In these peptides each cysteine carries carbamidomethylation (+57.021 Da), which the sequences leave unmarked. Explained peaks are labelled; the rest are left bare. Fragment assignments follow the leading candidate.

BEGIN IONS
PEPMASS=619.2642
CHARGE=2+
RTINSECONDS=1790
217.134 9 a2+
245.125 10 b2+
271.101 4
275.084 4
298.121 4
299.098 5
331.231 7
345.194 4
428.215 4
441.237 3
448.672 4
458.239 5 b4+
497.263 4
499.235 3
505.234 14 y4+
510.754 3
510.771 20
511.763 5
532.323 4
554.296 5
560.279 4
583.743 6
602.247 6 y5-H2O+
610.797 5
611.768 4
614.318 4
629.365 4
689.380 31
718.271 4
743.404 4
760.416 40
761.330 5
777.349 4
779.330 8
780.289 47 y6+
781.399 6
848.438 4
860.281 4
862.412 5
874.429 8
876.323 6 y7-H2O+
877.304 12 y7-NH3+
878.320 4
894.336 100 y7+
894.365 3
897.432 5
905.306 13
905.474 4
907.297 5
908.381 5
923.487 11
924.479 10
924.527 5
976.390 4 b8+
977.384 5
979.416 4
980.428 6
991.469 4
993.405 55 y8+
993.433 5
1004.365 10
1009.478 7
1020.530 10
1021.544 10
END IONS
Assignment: [Delta:H(2)C(2)]-AFVNCDENSR
Estimated confidence: 0.80
Observed mass: 1236.514 Da

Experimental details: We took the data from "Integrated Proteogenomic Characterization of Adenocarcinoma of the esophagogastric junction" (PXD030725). In terms of species, the sample is from Homo sapiens. Recorded for this sample: material: esophagogastric junction tissue. The protein sample was treated with trypsin for digestion. Analysis was carried out on autoflex.